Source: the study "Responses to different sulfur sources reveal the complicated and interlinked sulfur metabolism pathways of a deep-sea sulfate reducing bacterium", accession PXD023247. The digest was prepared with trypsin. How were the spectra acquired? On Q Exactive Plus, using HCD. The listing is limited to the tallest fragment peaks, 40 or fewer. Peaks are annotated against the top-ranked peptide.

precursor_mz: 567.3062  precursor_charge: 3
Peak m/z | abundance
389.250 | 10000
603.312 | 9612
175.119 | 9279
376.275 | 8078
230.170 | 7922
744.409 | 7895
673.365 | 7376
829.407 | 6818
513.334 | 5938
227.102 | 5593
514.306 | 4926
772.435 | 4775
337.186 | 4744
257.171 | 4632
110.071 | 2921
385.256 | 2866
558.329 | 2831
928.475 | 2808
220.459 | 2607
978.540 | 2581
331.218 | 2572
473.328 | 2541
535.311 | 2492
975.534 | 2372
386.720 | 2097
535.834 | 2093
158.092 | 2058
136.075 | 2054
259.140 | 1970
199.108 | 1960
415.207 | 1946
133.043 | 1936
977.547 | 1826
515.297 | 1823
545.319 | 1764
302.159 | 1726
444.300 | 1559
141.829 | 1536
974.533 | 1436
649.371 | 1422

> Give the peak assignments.
110.071: imm. H, 133.043: imm. C(cam), 230.170: tag ion, 257.171: y2(2+), 337.186: y3(2+), 376.275: y1, 386.720: y4(2+), 513.334: y2, 603.312: b4, 673.365: y3, 772.435: y4, 829.407: b6, 928.475: b7

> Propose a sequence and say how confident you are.
- [TMT6plex]-VGGC[Carbamidomethyl]PEVVC[Carbamidomethyl]HK[TMT6plex] 0.99

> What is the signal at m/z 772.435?
The signal at m/z 772.435 is annotated y4: the last 4 residues (VCHK), charge 1+.

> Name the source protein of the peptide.
Glycosyltransferase (E8L03_03010, A0ABX6ND20), residues 300 to 310; number of other genes with the same peptide: 1.